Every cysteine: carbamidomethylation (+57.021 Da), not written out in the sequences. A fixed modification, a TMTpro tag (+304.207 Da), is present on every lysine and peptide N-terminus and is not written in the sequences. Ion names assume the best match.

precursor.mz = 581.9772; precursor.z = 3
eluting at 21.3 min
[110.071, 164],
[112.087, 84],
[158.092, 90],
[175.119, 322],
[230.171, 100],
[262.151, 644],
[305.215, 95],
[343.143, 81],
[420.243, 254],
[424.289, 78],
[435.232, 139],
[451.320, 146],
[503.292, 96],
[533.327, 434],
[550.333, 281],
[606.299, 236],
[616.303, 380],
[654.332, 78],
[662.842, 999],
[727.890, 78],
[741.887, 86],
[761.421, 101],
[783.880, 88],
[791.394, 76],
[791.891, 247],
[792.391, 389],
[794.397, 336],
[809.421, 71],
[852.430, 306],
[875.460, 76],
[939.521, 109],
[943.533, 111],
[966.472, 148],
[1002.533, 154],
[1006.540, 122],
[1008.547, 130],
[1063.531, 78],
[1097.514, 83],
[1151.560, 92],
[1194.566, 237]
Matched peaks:
mz,ion
175.119,y1
262.151,y2
616.303,y5
435.232,y7^2
606.299,y10^2
662.842,y11^2
420.243,b1
533.327,b2
761.421,b4
875.460,b5
741.887,b10^2
158.092,y1-17
852.430,y7-17
966.472,y8-17
1097.514,y9-17
1194.566,y10-17
654.332,y11-17^2
343.143,internal-PMN
112.087,R-17 immonium
305.215,cleaved tag
Peptide call: DLPMNPRPQESR
Assignment confidence: 0.99
Formula: C67[13C]7H123N21[15N]2O23S; Monoisotopic mass: 1742.9058 Da; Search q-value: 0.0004; Species: Homo sapiens; Measured neutral mass: 1742.910 Da; Residues the ladder does not order: P3-M4, P6-R7, P8-E10

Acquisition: The sample was sourced from Homo sapiens. Experimental condition: material: cells. Digestion enzyme: trypsin. The fragmentation method was HCD.